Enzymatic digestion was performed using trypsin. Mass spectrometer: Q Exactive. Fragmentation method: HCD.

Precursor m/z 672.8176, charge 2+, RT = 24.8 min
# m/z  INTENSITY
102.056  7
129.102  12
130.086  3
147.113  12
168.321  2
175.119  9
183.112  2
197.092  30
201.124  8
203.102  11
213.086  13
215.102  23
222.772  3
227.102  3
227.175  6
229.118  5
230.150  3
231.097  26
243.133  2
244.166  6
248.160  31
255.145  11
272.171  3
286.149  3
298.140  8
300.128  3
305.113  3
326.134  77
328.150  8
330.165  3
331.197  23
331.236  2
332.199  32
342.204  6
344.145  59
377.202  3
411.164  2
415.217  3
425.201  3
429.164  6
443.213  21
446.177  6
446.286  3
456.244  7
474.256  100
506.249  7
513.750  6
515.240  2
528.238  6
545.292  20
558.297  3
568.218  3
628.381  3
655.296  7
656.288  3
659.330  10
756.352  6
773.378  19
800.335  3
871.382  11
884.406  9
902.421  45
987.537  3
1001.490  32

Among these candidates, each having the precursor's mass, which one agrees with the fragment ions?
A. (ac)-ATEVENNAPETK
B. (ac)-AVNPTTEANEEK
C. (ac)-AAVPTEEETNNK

Candidate A. Matches (b and y ions) = 14 for A, 1 for B and 1 for C.

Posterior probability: 0.99
Fragment annotation: 147.113 y1 | 248.160 y2 | 377.202 y3 | 474.256 y4 | 545.292 y5 | 659.330 y6 | 773.378 y7 | 902.421 y8 | 1001.490 y9 | 215.102 b2 | 344.145 b3 | 443.213 b4 | 800.335 b7 | 871.382 b8 | 129.102 y1-H2O | 130.086 y1-NH3 | 230.150 y2-H2O | 456.244 y4-H2O | 756.352 y7-NH3 | 884.406 y8-H2O | 197.092 b2-H2O | 326.134 b3-H2O | 425.201 b4-H2O | 415.217 a4 | 201.124 internal EV-CO | 203.102 internal TE-CO | 213.086 internal TE-H2O | 227.102 internal PE | 229.118 internal EV | 231.097 internal TE | 298.140 internal APE | 300.128 internal NNA | 328.150 internal PET | 330.165 internal TEV | 102.056 imm E